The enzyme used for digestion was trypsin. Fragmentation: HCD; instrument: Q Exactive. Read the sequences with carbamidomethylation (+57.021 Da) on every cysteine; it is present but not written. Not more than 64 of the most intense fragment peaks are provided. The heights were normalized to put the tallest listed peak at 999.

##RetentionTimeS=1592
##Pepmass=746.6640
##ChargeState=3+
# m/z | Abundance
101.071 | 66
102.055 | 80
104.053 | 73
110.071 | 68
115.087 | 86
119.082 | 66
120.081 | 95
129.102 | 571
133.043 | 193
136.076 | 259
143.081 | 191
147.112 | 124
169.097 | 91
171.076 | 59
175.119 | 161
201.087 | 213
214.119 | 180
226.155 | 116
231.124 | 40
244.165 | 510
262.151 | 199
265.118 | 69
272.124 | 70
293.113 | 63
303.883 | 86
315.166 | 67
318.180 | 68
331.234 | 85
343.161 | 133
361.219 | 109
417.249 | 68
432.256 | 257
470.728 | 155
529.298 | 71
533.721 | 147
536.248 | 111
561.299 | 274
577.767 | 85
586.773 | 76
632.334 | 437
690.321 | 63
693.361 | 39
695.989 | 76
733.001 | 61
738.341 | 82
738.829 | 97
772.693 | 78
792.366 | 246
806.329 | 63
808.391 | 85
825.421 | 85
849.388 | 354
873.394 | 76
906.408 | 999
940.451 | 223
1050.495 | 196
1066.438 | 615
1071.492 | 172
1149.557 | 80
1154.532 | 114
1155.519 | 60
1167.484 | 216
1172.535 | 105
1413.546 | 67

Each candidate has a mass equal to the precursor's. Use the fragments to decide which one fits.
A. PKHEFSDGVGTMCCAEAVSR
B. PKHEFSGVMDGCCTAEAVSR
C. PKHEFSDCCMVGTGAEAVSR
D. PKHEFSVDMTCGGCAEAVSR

PKHEFSVDMTCGGCAEAVSR, choice D. Count the b and y ions that match: 8 for A, 7 for B, 7 for C and 21 for D.

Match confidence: 95%
Labelled peaks: y1 +R = 175.119 | y2 +S = 262.151 | y3 +V = 361.219 | y4 +A = 432.256 | y5 +E = 561.299 | y6 +A = 632.334 | y7 +C = 792.366 | y8 +G = 849.388 | y9 +G = 906.408 | y10 +C = 1066.438 | y10++ = 533.721 | y11 +T = 1167.484 | y13 +DM = 1413.546 | b2 +PK = 226.155 | b7 = 825.421 | b8 +D = 940.451 | b8++ = 470.728 | b9 +M = 1071.492 | b9++ = 536.248 | b10 +T = 1172.535 | b10++ = 586.773 | b7-NH3 = 808.391 | b10-H2O = 1154.532 | b10-NH3 = 1155.519 | b10-H2O++ = 577.767 | internal-AE = 201.087 | internal-AEA = 272.124 | immonium E = 102.055 | immonium M = 104.053 | immonium H = 110.071 | immonium F = 120.081 | immonium C(cam) = 133.043